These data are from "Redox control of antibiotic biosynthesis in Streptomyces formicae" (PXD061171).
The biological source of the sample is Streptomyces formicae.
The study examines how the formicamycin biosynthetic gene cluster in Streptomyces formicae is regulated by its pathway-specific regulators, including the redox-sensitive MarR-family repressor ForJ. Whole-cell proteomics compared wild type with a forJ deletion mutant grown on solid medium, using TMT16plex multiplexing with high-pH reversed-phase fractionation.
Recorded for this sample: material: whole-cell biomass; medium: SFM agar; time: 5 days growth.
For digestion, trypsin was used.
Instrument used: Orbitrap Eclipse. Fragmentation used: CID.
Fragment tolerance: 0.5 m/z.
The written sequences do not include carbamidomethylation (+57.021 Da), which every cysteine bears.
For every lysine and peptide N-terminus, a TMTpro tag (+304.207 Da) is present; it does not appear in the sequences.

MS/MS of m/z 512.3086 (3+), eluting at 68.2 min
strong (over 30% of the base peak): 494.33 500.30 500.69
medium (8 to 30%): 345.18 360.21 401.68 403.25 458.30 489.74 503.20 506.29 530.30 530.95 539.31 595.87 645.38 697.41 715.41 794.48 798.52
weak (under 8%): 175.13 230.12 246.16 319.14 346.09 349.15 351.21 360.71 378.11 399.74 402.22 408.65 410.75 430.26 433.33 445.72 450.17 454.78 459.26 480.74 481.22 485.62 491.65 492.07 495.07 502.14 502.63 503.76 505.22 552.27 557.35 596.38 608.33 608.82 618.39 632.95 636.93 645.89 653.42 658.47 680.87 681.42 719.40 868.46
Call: AELTTGTVLVAR
Confidence in the match: secure, 99%
Runners-up: -
Formula: C61[13C]7H120N16[15N]2O21; Precursor error: -0.7 ppm; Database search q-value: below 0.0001; Source protein: N-acetyltransferase domain-containing protein (KY5_1350c, A0A291Q4D2); Organism: Streptomyces formicae
Assignments:
175.13	y1
246.16	y2
345.18	y3
360.21	b4(2+)
458.30	y4
489.74	b7(2+)
505.22	b2
506.29	precursor-H2O(3+)
530.30	b8-H2O(2+)
539.31	b8(2+) or y5-H2O
557.35	y5
595.87	b9(2+)
618.39	b3
645.38	b10(2+)
658.47	y6
680.87	b11(2+)
697.41	y7-H2O
715.41	y7
719.40	b4